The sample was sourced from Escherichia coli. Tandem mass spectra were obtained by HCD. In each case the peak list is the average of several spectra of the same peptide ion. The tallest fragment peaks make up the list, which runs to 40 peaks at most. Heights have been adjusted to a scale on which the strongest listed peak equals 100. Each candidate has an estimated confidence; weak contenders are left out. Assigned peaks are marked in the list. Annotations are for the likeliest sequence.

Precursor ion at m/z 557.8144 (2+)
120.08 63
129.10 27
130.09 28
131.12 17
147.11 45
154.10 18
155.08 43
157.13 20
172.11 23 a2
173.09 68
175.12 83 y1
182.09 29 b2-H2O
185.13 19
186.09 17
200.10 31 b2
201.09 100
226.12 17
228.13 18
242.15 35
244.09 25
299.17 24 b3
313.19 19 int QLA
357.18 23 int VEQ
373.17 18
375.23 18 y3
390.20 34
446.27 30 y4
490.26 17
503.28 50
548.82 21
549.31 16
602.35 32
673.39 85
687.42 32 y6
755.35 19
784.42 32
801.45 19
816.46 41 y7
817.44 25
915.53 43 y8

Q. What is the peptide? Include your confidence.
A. QAVEQLASLR - 99%